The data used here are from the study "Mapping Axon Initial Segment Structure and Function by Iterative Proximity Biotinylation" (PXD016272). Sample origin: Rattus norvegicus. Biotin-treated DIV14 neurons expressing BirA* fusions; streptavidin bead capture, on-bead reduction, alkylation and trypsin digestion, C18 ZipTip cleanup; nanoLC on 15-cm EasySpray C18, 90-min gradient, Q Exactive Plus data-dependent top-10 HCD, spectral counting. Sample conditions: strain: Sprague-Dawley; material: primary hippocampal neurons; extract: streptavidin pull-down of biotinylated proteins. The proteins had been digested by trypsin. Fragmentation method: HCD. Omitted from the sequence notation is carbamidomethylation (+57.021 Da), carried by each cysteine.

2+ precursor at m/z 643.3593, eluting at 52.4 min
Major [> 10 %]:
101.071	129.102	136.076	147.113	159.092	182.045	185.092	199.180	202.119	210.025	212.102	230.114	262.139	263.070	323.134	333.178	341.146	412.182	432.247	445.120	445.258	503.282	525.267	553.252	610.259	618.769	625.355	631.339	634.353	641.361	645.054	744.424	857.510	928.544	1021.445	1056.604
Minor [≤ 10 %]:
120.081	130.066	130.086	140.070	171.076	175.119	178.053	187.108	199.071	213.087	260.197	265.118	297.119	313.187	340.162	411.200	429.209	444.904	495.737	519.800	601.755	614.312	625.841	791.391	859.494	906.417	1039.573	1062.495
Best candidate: QTQAILQAVADK
Confidence: 0.99
Modifications: none
Elemental formula: C55H96N16O19
Calculated mass: 1284.7038 Da
Error: +0.2 ppm
Explained intensity: 58%
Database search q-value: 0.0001
Protein match: A-kinase anchor protein 12 (Akap12, Q5QD51)
Protein positions: 1017-1028
Protein's organism: Rattus norvegicus
Measured neutral mass: 1284.704 Da
Peak annotations:
m/z 101.071: a1+
m/z 129.102: y1-H2O+
m/z 130.086: y1-NH3+
m/z 147.113: y1+
m/z 202.119: a2+
m/z 212.102: b2-H2O+
m/z 213.087: b2-NH3+
m/z 230.114: b2+
m/z 262.139: y2+
m/z 313.187: int QAI
m/z 333.178: y3+
m/z 340.162: b3-H2O+
m/z 341.146: b3-NH3+
m/z 411.200: b4-H2O+
m/z 412.182: b4-NH3+
m/z 429.209: b4+
m/z 432.247: y4+
m/z 503.282: y5+
m/z 519.800: y10-H2O++
m/z 525.267: b5-NH3+
m/z 614.312: y6-NH3+
m/z 631.339: y6+
m/z 634.353: parent-H2O++
m/z 744.424: y7+
m/z 857.510: y8+
m/z 928.544: y9+
m/z 1039.573: y10-NH3+
m/z 1056.604: y10+